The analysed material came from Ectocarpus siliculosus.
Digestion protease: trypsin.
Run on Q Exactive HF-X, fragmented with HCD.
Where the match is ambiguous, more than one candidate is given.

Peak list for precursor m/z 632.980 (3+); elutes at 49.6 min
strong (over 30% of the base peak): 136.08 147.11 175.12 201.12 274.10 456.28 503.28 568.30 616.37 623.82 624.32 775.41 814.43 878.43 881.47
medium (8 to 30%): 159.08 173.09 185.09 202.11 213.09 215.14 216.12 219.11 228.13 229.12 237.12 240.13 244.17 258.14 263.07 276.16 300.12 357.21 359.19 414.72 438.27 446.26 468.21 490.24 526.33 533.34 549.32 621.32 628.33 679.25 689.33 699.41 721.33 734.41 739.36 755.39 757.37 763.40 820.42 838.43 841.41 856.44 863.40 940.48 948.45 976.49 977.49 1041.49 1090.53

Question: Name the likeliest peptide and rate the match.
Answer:
1) VEKVPDSTYDM[Oxidation]IGGLEK, high

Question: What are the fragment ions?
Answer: 136.08 Y immonium, 147.11 y_1, 185.09 PD-CO internal, 201.12 a_2, 213.09 PD internal, 228.13 IGG internal, 229.12 b_2, 258.14 y_2-H2O, 263.07 DM[Oxidation] internal, 276.16 y_2, 300.12 PDS internal, 357.21 b_3, 438.27 b_4-H2O, 446.26 y_4, 456.28 b_4, 503.28 y_5, 616.37 y_6, 689.33 y_13-CH4SO^2, 699.41 y_7-CH4SO, 721.33 y_13^2, 755.39 b_7, 763.40 y_7, 814.43 y_8-CH4SO, 838.43 b_8-H2O, 856.44 b_8, 878.43 y_8, 977.49 y_9-CH4SO, 1041.49 y_9

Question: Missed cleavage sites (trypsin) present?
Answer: The missed-cleavage count is 1, with no cut after K3.

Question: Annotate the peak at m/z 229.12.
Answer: Peak m/z 229.12 -> b_2: the first 2 residues (VE), charge 1+.